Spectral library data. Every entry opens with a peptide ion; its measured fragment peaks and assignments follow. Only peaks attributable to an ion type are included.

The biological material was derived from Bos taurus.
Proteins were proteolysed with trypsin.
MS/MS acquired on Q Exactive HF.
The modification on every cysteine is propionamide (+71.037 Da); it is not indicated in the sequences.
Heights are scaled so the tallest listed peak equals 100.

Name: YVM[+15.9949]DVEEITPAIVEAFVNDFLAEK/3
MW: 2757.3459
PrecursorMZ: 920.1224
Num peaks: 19
213.158 25 internal-IV
258.145 27 y2-H2O
270.144 31 internal-TPA
282.181 51 internal-PAI
347.191 48 y3
607.341 42 y5
722.378 28 y6
753.318 53 b6
836.413 100 y7
882.354 43 b7
935.477 69 y8
995.437 56 b8
1078.475 36 b9-H2O
1082.550 94 y9
1096.495 35 b9
1153.585 67 y10
1264.553 43 b11
1282.627 55 y11
1381.702 56 y12
Match confidence: confident, 99%

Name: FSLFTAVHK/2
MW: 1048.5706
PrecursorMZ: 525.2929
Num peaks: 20
84.081 12 imm(K-NH3)
86.097 100 imm(L/I)
110.071 15 imm(H)
120.081 68 imm(F)
129.102 21 y1-H2O
130.086 11 y1-NH3
147.113 16 y1
173.128 10 internal-SL-CO
183.113 6 internal-SL-H2O
201.124 8 internal-SL
207.113 29 a2
217.097 10 b2-H2O
235.107 21 b2
266.160 9 y2-H2O
284.171 19 y2
330.181 10 b3-H2O
555.322 20 y5
702.389 30 y6
815.473 13 y7
902.504 7 y8
Match confidence: confident, 99%